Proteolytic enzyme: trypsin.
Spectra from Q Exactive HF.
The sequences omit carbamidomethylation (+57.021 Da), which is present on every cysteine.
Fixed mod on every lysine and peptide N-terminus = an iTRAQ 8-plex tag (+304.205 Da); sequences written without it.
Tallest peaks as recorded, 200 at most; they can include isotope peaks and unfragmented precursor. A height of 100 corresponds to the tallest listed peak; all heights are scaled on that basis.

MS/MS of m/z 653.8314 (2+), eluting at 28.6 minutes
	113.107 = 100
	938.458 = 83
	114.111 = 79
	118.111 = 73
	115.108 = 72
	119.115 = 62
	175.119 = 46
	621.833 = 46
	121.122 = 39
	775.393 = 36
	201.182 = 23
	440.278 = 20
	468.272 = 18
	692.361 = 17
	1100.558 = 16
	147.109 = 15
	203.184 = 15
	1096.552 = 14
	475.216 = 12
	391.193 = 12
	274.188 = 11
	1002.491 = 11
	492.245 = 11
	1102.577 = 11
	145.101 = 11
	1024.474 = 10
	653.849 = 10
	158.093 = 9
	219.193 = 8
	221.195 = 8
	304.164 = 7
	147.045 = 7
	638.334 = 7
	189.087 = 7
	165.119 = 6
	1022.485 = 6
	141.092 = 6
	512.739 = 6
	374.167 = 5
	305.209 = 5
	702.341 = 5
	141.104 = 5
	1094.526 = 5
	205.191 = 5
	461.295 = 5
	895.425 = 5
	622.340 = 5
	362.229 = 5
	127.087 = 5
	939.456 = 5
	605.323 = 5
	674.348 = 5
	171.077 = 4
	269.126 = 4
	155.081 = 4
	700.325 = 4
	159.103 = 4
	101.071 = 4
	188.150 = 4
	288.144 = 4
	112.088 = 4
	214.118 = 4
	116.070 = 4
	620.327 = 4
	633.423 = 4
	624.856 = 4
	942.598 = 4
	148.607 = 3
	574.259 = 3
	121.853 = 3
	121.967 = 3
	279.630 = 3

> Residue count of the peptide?
Residue count: 8.

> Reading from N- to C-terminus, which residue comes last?
Residue: arginine (R).

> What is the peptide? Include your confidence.
YM[+15.9949]SITSER (confidence 0.99)

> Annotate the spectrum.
{"112.088": "imm R-NH3", "113.107": "reporter", "114.111": "reporter", "115.108": "reporter", "118.111": "reporter", "119.115": "reporter", "121.122": "reporter", "158.093": "y(1)-NH3", "175.119": "y(1)", "304.164": "y(2)", "374.167": "y(3)-NH3", "391.193": "y(3)", "440.278": "a(1)", "468.272": "b(1)", "475.216": "y(4)-NH3", "492.245": "y(4)", "605.323": "y(5)", "621.833": "precursor-CH4SO^2", "622.340": "precursor-CH4SO^2 isotope", "674.348": "a(3)", "692.361": "y(6)", "702.341": "b(3)", "775.393": "y(7)-CH4SO"}

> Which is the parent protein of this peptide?
EGF-containing fibulin-like extracellular matrix protein 2 (EFEMP2, A0A452EXQ1), residues 347 to 354.